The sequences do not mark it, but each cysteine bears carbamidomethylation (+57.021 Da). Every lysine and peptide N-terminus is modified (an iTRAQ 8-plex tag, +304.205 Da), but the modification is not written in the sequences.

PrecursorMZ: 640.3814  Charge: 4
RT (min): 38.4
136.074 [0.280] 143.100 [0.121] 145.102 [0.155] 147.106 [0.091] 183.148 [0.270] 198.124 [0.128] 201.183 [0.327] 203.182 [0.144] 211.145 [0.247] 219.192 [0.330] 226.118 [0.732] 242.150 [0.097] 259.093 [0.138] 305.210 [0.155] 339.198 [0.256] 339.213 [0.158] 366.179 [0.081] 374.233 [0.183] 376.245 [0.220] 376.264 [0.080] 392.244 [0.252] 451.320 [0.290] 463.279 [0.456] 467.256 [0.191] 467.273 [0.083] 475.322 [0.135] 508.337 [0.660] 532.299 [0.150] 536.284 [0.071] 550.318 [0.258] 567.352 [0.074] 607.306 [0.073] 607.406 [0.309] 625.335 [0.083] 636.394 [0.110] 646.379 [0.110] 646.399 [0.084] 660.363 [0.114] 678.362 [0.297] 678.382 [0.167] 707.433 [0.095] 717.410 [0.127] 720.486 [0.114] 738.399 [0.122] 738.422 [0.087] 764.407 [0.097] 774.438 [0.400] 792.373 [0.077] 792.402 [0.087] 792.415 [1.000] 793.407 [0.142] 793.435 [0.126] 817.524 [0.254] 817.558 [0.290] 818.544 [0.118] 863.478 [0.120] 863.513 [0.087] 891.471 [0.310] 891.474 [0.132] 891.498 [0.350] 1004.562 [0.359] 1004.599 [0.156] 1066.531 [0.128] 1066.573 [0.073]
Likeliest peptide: SASQNVIPQLQSALPLVGK [99%]
Chemical formula: C100[13C]14H196N30[15N]2O33
Share of listed intensity explained: 36%
Backbone bonds with an ion: 12 of 18
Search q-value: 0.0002
Protein: Lipoxygenase (Ahy_A09g045482, A0A445BMH6)
Residues: 289-307
Protein's organism: Arachis hypogaea
Peak annotations: tag ion at 305.210, b1 at 392.244, y1 at 451.320, b2 at 463.279, y2 at 508.337, b3-H2O at 532.299, b3 at 550.318, y3 at 607.406, b4-H2O at 660.363, b4 at 678.382, y4 at 720.486, b5 at 792.415, y5 at 817.558, b6 at 891.474, b7 at 1004.562
Likely co-fragmented peptide: AVGNAGYEVGADVSGVVAGGAK, charge 4, m/z 639.85; its peaks: y4 at 636.394, b4 at 646.379, y5 at 707.433, b6 at 774.438

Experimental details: The biological source of the sample is Arachis hypogaea. Sample conditions: run type: fraction series; material: shell; extract: high-pH reversed-phase peptide fraction; itraq channels: mixed treatment conditions. Digestion: trypsin. Mass spectrometer: TripleTOF 5600.